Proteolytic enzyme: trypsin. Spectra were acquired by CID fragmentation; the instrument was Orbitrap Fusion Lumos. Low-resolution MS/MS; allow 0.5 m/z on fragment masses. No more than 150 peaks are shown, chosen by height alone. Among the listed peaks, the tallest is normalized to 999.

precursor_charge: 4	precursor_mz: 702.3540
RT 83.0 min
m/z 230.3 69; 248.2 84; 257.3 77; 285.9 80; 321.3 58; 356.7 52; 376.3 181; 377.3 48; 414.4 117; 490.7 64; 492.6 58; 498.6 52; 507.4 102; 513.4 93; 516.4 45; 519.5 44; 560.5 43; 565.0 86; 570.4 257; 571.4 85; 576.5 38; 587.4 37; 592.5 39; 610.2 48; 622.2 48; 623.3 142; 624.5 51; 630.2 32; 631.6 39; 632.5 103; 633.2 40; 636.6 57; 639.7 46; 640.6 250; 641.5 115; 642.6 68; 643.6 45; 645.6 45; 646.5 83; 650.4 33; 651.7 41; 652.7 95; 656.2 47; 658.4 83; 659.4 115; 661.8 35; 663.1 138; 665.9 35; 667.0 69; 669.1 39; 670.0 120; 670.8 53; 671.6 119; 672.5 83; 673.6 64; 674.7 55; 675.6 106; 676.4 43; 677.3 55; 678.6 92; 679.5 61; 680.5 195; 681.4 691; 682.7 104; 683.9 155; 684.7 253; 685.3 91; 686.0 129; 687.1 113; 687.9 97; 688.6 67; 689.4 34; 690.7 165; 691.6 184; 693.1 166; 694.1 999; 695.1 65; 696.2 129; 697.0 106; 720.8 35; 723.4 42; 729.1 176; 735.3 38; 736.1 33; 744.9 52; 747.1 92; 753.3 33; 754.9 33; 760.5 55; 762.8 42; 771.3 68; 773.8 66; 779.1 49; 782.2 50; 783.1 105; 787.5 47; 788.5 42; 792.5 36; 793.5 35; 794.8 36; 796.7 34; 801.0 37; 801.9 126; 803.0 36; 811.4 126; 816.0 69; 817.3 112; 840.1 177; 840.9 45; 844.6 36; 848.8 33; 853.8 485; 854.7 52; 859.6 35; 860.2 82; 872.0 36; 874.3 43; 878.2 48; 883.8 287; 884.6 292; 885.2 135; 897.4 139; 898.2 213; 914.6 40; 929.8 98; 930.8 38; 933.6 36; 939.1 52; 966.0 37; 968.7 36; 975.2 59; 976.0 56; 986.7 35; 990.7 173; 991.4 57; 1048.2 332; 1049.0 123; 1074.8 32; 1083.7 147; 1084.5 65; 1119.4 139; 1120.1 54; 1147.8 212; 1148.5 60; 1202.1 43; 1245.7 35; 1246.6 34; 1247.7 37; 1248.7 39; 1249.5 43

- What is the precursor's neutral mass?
  It is 2805.387 Da, since (m/z − 1.00728) × 4 gives that value.

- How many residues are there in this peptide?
  A total of 20 residues.

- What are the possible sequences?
  - [TMT6plex]-MFDK[TMT6plex]GPEQTADDADDAAGHK[TMT6plex], 99%

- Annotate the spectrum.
  285.9 y3++
376.3 y1
377.3 y1 isotope
414.4 y6++
507.4 y8++
513.4 y2
565.0 y9++
570.4 y3
571.4 y3 isotope
623.3 b3
632.5 b7++
747.1 b9++
840.1 b11++
897.4 b12++
990.7 b14++
1048.2 b15++
1083.7 b16++ or y17-H2O++
1119.4 b17++
1147.8 b18++